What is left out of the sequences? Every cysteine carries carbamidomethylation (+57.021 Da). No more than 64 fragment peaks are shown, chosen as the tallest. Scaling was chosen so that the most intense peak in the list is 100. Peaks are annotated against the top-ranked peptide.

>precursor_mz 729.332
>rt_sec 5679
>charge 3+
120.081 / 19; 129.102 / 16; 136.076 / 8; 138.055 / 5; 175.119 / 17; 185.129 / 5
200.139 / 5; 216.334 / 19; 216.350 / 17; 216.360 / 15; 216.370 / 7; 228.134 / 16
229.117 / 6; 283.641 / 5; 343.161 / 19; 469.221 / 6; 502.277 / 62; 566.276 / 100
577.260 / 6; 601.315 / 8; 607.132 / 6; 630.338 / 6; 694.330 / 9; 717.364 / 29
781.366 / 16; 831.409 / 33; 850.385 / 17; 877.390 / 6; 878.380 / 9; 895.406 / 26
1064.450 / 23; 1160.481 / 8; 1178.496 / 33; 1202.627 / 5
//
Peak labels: 120.08 -> imm. F | 175.12 -> y1 | 200.14 -> a3 | 228.13 -> b3 | 229.12 -> LD internal | 283.64 -> y4++ | 343.16 -> b4 | 469.22 -> y3 | 502.28 -> y4-CH4SO | 566.28 -> y4 | 577.26 -> b6 | 630.34 -> y5-CH4SO | 694.33 -> y5 | 717.36 -> y6-CH4SO | 781.37 -> y6 | 831.41 -> y7-CH4SO | 850.39 -> b16-H2O++ | 877.39 -> y7-H2O | 878.38 -> y7-NH3 | 895.41 -> y7 | 1064.45 -> b10 | 1160.48 -> b11-H2O | 1178.50 -> b11
Peptide call: GGLDFSKDDENINSQPFM[Oxidation]R
Assignment confidence: 99%
Mods: oxidation on M18 | Calculated monoisotopic mass: 2184.9746 Da | Observed mass: 2184.974 Da

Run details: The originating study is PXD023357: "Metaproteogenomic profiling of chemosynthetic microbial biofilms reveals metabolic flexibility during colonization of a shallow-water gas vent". Recorded for this sample: organism: microbial mat metagenome (Epsilon- and Gammaproteobacteria); material: filamentous microbial biofilm; setting: shallow-water marine gas vent, about 3 m depth; extract: total protein, Laemmli buffer and urea, in-gel trypsin digest; method: label-free nanoLC-MS/MS, C18, Q Exactive HF, data-dependent acquisition. The sample was digested using trypsin.